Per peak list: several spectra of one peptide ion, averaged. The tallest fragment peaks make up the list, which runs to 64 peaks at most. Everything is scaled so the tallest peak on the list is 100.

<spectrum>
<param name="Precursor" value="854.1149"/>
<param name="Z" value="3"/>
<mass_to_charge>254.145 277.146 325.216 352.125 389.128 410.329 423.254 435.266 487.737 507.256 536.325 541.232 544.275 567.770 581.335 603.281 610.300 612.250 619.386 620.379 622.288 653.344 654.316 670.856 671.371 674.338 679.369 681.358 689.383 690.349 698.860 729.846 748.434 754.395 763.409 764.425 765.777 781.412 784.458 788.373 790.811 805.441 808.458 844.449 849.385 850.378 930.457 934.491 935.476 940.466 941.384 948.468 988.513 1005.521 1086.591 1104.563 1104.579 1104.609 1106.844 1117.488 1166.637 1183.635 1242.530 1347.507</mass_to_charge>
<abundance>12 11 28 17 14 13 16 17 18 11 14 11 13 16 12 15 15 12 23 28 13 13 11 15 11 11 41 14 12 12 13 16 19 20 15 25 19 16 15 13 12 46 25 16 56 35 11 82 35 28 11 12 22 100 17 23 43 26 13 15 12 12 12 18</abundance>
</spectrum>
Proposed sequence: VMPAMGYVVSPAPGVVAEGEALLFR
How sure: probable
Next best: n/a
Order not fixed by the main ion series: V1-V8, P11-A12, P13-V15, A21-L22, L23-R25
Explained peaks:
int PGV: 254.145
int MGY: 352.125
y3: 435.266
y10-17^2+: 544.275
y5: 619.386
y13-17^2+: 670.856
y13^2+: 679.369
y6: 748.434
y15-18^2+: 754.395
y15^2+: 763.409
y7: 805.441
b8: 849.385
b8 13C: 850.378
b9-18: 930.457
y8: 934.491
b9: 948.468
y9-17: 988.513
y9: 1005.521
y10-18: 1086.591
y10: 1104.609

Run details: Species: Zea mays. The spectra were recorded with CID fragmentation.